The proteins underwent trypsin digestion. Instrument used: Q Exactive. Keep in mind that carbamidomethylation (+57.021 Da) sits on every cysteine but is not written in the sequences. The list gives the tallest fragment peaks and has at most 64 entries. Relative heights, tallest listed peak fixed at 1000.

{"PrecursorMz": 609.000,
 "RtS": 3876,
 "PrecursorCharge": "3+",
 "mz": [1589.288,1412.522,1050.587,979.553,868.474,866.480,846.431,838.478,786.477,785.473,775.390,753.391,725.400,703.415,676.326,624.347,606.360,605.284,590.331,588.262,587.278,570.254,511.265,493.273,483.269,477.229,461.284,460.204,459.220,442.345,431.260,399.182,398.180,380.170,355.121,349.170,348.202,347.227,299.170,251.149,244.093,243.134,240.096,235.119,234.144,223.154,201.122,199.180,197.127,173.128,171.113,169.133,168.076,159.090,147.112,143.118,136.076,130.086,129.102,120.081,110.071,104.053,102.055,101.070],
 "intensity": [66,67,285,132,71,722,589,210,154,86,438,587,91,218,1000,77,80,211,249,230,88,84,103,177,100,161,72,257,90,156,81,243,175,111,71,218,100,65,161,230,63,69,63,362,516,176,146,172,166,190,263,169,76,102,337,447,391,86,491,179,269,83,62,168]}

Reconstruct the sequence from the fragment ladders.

Precursor m/z 609.000 at 3+ works out to 1823.978 Da neutral mass.

The y ions, taken from the C-terminus, build up from water plus a proton (19.018):
y1 147.112: +128.094 = K
y2 234.144: +87.032 = S
y3 349.170: +115.026 = D
y4 477.229: +128.059 = Q
y5 605.284: +128.055 = Q
y6 676.326: +71.042 = A
y7 775.390: +99.064 = V
y8 846.431: +71.041 = A
Spacing between the final y ion and MH+: 978.55 = residues not identified by this step

b series, read from the N-terminus, beginning at a proton (1.007):
b ion 398.180: +397.173 = residues not identified by this step
b ion 511.265: +113.085 = L/I
b ion 624.347: +113.082 = L/I
b ion 753.391: +129.044 = E
b ion 866.480: +113.089 = L/I
b ion 979.553: +113.073 = L/I
b ion 1050.587: +71.034 = A

Combined: <397.173>LLELLAVAQQDSK. These steps give only the mass of each gap. Leu and Ile weigh the same, so both are written L.

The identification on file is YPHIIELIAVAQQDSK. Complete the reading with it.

The gap of 397.173 is YPH, calculated 397.175.
Total: 1823.978 Da calculated, 1823.978 Da from the precursor.

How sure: high
Assignments: 147.112 = y(1) | 234.144 = y(2) | 349.170 = y(3) | 477.229 = y(4) | 605.284 = y(5) | 676.326 = y(6) | 775.390 = y(7) | 846.431 = y(8) | 398.180 = b(3) | 511.265 = b(4) | 624.347 = b(5) | 753.391 = b(6) | 866.480 = b(7) | 979.553 = b(8) | 1050.587 = b(9) | 129.102 = y(1)-H2O | 130.086 = y(1)-NH3 | 459.220 = y(4)-H2O | 460.204 = y(4)-NH3 | 587.278 = y(5)-H2O | 588.262 = y(5)-NH3 | 380.170 = b(3)-H2O | 483.269 = a(4) | 725.400 = a(6) | 838.478 = a(7) | 143.118 = int AV-CO | 171.113 = int AV | 223.154 = int HI-CO | 235.119 = int PH | 243.134 = int IE | 244.093 = int QD | 251.149 = int HI | 299.170 = int VAQ | 348.202 = int PHI | 461.284 = int PHII | 493.273 = int HIIE | 590.331 = int PHIIE | 703.415 = int PHIIEL | 101.070 = Imm-Q | 102.055 = Imm-E | 110.071 = Imm-H | 136.076 = Imm-Y